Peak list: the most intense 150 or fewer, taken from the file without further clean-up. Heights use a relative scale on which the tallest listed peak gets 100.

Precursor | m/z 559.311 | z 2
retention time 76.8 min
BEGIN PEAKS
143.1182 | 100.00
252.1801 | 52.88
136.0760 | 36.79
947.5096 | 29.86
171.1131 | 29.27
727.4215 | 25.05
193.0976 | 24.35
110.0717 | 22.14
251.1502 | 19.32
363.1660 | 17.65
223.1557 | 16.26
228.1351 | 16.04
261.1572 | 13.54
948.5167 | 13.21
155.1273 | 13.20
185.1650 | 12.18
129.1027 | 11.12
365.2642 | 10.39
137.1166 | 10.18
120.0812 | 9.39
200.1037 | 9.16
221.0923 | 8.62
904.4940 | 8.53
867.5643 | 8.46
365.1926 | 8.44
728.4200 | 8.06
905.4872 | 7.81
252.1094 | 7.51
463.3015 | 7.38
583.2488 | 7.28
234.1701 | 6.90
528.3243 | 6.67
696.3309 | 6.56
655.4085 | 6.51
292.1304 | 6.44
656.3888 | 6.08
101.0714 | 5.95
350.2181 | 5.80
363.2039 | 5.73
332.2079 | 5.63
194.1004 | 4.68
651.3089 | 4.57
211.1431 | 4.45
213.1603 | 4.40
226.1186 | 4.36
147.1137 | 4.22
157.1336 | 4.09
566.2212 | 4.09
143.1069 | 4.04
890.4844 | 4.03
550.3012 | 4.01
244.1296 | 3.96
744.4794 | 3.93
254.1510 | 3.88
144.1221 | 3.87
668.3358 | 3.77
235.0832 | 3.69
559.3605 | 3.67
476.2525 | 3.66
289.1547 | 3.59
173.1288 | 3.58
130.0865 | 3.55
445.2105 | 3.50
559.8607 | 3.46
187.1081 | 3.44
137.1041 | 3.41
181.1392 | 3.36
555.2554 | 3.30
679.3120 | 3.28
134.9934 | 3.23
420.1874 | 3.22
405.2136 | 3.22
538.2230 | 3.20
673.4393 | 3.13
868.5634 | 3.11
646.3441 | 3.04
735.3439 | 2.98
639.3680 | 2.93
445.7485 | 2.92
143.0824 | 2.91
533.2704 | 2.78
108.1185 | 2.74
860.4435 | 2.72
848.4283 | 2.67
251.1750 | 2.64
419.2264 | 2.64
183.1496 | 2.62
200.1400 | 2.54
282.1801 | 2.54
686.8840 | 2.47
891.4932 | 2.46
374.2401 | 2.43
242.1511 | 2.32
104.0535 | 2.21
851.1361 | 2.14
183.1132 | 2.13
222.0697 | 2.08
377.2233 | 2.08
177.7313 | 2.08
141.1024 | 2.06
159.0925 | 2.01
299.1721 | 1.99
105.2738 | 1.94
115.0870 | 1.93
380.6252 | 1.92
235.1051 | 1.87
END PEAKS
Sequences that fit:
1. GLGYAQYLPK[Label:13C(6)15N(2)]: 99%
Modified residues: a heavy SILAC label on K10
Monoisotopic mass: 1116.6059 Da
Share of listed intensity explained: 59%
Cleavages seen: 8 of 9
Source protein: Mitochondrial inner membrane m-AAA protease component AFG3L2 (AFG3L2, Q9Y4W6)
Position in protein: 602-611
Taxon: Homo sapiens
Precursor neutral mass: 1116.607 Da
Annotation: 143.1182: a2; 252.1801: y2; 136.0760: imm(Y); 947.5096: y8; 171.1131: b2; 727.4215: y6; 193.0976: GY-CO internal; 363.1660: YAQ internal; 228.1351: b3; 948.5167: y8+i; 155.1273: y1; 365.2642: y3; 137.1166: y1-H2O; 200.1037: AQ internal; 221.0923: GY internal; 728.4200: y6+i; 234.1701: y2-H2O; 528.3243: y4; 292.1304: QY internal; 656.3888: y5; 101.0714: imm(Q); 194.1004: GY-CO internal+i; 211.1431: LP internal; 890.4844: y7; 550.3012: prec-H2O^2; 144.1221: a2+i; 476.2525: AQYL internal; 420.1874: GYAQ internal; 405.2136: QYL internal; 735.3439: b7-H2O; 639.3680: y5-NH3; 445.7485: y7^2; 848.4283: b8-H2O; 183.1496: LP-CO internal; 200.1400: a3; 891.4932: y7+i

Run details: Species: Homo sapiens. Quantitative proteomic characterization of stomach (gastric) cancer cell lines using a SILAC-labelled reference proteome as an internal standard. Several gastric cancer cell lines (SNU-1, SNU-5, SNU-16, MKN-45, MKN-74) were analysed with replicates and peptide fractionation. The sample: strain: SNU-1; material: cells; health: stomach cancer; fraction: fraction 7. Peptides were generated by digestion with trypsin. Spectra from Q Exactive, fragmentation method HCD.